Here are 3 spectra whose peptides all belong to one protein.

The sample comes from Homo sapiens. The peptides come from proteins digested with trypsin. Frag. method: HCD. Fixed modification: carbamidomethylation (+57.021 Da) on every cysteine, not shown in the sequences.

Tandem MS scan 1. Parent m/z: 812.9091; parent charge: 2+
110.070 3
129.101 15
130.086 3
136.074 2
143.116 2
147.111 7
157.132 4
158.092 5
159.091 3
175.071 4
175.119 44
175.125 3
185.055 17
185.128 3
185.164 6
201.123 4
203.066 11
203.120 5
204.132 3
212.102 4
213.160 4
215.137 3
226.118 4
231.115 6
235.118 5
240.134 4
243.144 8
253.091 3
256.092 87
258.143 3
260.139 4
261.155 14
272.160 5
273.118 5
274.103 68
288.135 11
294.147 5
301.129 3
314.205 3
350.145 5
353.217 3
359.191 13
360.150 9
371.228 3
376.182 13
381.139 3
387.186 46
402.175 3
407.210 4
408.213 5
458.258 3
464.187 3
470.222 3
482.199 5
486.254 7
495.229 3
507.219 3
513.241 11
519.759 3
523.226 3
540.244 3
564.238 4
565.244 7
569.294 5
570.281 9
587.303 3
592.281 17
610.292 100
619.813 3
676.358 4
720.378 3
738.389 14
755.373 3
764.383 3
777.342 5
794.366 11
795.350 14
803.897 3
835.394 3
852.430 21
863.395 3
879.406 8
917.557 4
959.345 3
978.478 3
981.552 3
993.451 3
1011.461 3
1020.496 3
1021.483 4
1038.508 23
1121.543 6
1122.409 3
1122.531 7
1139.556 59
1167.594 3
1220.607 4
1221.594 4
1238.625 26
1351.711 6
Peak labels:
* 147.111 = y1
* 204.132 = y2
* 261.155 = y3
* 376.182 = y4
* 513.241 = y5
* 610.292 = y6
* 738.389 = y7
* 852.430 = y8
* 1038.508 = y9
* 519.759 = y9(2+)
* 1139.556 = y10
* 570.281 = y10(2+)
* 1238.625 = y11
* 619.813 = y11(2+)
* 1351.711 = y12
* 676.358 = y12(2+)
* 203.066 = b2
* 274.103 = b3
* 387.186 = b4
* 486.254 = b5
* 587.303 = b6
* 129.101 = y1-H2O
* 130.086 = y1-NH3
* 243.144 = y3-H2O
* 495.229 = y5-H2O
* 592.281 = y6-H2O
* 720.378 = y7-H2O
* 1020.496 = y9-H2O
* 1021.483 = y9-NH3
* 1121.543 = y10-H2O
* 1122.531 = y10-NH3
* 1220.607 = y11-H2O
* 1221.594 = y11-NH3
* 185.055 = b2-H2O
* 256.092 = b3-H2O
* 569.294 = b6-H2O
* 755.373 = b7-H2O
* 175.071 = a2
* 359.191 = a4
* 458.258 = a5
* 803.897 = precursor-H2O(2+)
* 157.132 = internal AL-CO
* 185.128 = internal AL
* 185.164 = internal LV-CO
* 201.123 = internal VT
* 213.160 = internal LV
* 235.118 = internal PH
* 253.091 = internal HD
* 260.139 = internal TW-CO
* 272.160 = internal SAL
* 288.135 = internal TW
* 301.129 = internal WN
* 314.205 = internal LVT
* 350.145 = internal PHD
* 371.228 = internal SALV
* 402.175 = internal TWN
* 464.187 = internal PHDGG
* 110.070 = immonium H
* 159.091 = immonium W
Best candidate: DSALVTWNKPHDGGK, probability 99%

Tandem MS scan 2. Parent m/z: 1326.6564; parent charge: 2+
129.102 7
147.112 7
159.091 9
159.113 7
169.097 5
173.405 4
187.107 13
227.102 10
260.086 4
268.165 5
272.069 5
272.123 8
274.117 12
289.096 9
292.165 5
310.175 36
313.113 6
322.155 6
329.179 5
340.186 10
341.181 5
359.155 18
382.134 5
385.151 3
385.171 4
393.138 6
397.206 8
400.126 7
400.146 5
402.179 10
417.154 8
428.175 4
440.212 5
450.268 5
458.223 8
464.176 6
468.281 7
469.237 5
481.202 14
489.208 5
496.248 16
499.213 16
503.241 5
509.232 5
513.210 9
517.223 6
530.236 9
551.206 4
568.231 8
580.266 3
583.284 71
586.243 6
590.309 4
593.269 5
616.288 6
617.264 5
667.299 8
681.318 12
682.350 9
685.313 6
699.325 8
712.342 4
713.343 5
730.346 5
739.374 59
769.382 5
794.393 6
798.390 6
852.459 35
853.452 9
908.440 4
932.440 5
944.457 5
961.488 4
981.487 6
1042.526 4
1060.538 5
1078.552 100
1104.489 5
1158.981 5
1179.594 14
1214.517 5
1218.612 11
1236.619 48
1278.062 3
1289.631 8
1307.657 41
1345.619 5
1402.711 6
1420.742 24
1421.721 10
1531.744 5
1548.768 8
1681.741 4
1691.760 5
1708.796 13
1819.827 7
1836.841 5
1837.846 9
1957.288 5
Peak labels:
* 147.112 = y1
* 310.175 = y2
* 496.248 = y3
* 583.284 = y4
* 682.350 = y5
* 739.374 = y6
* 852.459 = y7
* 981.487 = y8
* 1078.552 = y9
* 1179.594 = y10
* 1236.619 = y11
* 1307.657 = y12
* 1420.742 = y13
* 187.107 = b2
* 458.223 = b5
* 616.288 = b7
* 944.457 = b10
* 1104.489 = b11
* 1345.619 = b13
* 129.102 = y1-H2O
* 292.165 = y2-H2O
* 1060.538 = y9-H2O
* 1218.612 = y11-H2O
* 1289.631 = y12-H2O
* 1402.711 = y13-H2O
* 169.097 = b2-H2O
* 268.165 = b3-H2O
* 440.212 = b5-H2O
* 685.313 = b8-H2O
* 798.390 = b9-H2O
* 159.113 = a2
* 227.102 = internal PE
* 260.086 = internal GDS
* 272.123 = internal VGD
* 274.117 = internal SW
* 289.096 = internal QC
* 329.179 = internal SLQ
* 340.186 = internal PEI
* 359.155 = internal SVGD
* 385.171 = internal GTPE
* 397.206 = internal PEIG
* 402.179 = internal LQC
* 417.154 = internal QCQ
* 489.208 = internal SLQC
* 530.236 = internal LQCQ
* 159.091 = immonium W
Best candidate: VSVGDSASLQCQLAGTPEIGVSWYK, probability 99%

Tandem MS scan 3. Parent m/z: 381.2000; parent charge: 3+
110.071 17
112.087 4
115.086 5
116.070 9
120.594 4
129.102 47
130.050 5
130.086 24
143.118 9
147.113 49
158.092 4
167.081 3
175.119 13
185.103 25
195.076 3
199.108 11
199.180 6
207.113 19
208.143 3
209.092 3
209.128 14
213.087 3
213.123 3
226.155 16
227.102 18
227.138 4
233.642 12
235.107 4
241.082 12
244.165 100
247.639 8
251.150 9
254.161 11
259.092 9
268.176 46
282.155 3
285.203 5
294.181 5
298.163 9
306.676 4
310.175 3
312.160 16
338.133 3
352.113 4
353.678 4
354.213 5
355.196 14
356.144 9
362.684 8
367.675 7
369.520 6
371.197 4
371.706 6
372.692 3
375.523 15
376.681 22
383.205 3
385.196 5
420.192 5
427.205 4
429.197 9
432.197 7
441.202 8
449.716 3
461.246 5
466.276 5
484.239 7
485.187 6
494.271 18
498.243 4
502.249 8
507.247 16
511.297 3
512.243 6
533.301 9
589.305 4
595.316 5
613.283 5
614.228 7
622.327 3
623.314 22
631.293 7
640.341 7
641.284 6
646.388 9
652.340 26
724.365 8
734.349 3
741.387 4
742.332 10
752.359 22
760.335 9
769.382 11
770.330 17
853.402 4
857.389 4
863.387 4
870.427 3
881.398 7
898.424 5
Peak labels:
* 147.113 = y1
* 244.165 = y2
* 502.249 = y4
* 631.293 = y5
* 760.335 = y6
* 857.389 = y7
* 429.197 = y7(2+)
* 507.247 = y8(2+)
* 285.203 = b2
* 511.297 = b4
* 640.341 = b5
* 769.382 = b6
* 385.196 = b6(2+)
* 898.424 = b7
* 449.716 = b7(2+)
* 498.243 = b8(2+)
* 129.102 = y1-H2O
* 130.086 = y1-NH3
* 226.155 = y2-H2O
* 227.138 = y2-NH3
* 355.196 = y3-H2O
* 484.239 = y4-H2O
* 613.283 = y5-H2O
* 420.192 = y7-H2O(2+)
* 268.176 = b2-NH3
* 494.271 = b4-NH3
* 247.639 = b4-NH3(2+)
* 622.327 = b5-H2O
* 623.314 = b5-NH3
* 312.160 = b5-NH3(2+)
* 752.359 = b6-NH3
* 376.681 = b6-NH3(2+)
* 881.398 = b7-NH3
* 441.202 = b7-NH3(2+)
* 741.387 = a6
* 870.427 = a7
* 375.523 = precursor-NH3(3+)
* 199.108 = internal PE-CO
* 209.092 = internal PE-H2O
* 227.102 = internal PE
* 241.082 = internal EE-H2O
* 254.161 = internal RP
* 259.092 = internal EE
* 338.133 = internal PEE-H2O
* 356.144 = internal PEE
* 383.205 = internal RPE
* 485.187 = internal PEEE
* 512.243 = internal RPEE
* 614.228 = internal PEEEE
* 112.087 = immonium R-NH3
Best candidate: KRPEEEEPK, probability 99%

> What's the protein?
Titin (TTN, Q8WZ42).